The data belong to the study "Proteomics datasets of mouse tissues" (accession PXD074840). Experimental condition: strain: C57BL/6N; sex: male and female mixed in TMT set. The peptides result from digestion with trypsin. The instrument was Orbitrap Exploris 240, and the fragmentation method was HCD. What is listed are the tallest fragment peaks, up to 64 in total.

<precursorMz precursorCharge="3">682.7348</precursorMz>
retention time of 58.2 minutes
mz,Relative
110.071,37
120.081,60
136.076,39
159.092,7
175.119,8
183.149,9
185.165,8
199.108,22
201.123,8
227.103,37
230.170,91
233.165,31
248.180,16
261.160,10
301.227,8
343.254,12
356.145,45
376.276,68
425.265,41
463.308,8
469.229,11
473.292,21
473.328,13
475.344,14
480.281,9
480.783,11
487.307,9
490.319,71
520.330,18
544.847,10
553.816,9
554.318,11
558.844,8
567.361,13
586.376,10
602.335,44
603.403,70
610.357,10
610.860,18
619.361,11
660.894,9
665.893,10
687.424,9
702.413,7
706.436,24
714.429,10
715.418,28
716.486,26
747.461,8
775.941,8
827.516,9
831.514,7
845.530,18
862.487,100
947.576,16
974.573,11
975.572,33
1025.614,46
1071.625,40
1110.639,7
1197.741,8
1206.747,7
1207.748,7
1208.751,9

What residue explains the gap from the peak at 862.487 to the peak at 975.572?
The gap amounts to 113.085; the matching residue is leucine or isoleucine (L/I) at residue mass 113.084.

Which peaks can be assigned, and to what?
- 376.276: y1
- 490.319: y2
- 603.403: y3
- 716.486: y4
- 845.530: y5
- 974.573: y6
- 1071.625: y7
- 261.160: b2
- 747.461: b4
- 862.487: b5
- 975.572: b6
- 473.292: y2-NH3
- 586.376: y3-NH3
- 827.516: y5-H2O
- 233.165: a2
- 947.576: a6
- 199.108: internal PE-CO
- 227.103: internal PE
- 356.145: internal PEE
- 469.229: internal IPEE
- 487.307: internal EK[+229.1629]
- 602.335: internal EK[+229.1629]D
- 715.418: internal LEK[+229.1629]D
- 120.081: imm. F
- 230.170: intact tag

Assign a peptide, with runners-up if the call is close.
#1 FLEK[+229.1629]DIPEEILNK[+229.1629] - very strong